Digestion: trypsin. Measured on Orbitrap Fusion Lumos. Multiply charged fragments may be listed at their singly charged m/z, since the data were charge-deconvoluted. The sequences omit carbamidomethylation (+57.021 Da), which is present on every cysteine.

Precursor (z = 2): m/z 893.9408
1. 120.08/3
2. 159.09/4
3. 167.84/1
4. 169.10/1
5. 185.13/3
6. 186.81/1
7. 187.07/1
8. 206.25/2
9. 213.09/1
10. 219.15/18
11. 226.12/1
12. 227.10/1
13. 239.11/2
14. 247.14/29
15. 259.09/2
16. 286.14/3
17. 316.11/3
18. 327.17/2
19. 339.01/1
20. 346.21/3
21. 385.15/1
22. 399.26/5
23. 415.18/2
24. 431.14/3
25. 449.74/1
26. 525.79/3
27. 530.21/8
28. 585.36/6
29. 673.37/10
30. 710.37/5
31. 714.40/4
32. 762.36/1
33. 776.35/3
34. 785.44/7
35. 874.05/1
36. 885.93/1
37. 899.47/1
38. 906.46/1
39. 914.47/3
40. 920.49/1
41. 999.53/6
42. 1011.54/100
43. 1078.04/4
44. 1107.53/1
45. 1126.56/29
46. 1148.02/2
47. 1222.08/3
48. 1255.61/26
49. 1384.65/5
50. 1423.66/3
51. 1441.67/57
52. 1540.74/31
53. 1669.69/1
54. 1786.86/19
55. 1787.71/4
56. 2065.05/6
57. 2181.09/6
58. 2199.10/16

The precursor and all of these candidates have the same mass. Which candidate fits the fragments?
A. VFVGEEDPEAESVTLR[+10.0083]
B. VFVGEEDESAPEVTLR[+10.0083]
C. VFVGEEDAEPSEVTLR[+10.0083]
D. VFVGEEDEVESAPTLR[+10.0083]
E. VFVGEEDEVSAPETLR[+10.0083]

It is A, VFVGEEDPEAESVTLR[+10.0083]. Totals of matched b and y ions: 14 for A, 11 for B, 12 for C, 11 for D and 11 for E.

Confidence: secure, 99%
Matched peaks: {"120.08": "immonium F", "185.13": "y1", "187.07": "internal GE", "213.09": "internal DP", "219.15": "a2", "227.10": "internal PE", "247.14": "b2", "259.09": "internal EE", "286.14": "internal VGE", "316.11": "internal GEE", "346.21": "b3", "399.26": "y3", "415.18": "internal VGEE", "431.14": "internal GEED", "585.36": "y5", "714.40": "y6", "762.36": "y14-NH3++", "776.35": "b7", "785.44": "y7", "1011.54": "y9", "1126.56": "y10", "1255.61": "y11", "1384.65": "y12", "1423.66": "y13-H2O", "1441.67": "y13", "1540.74": "y14"}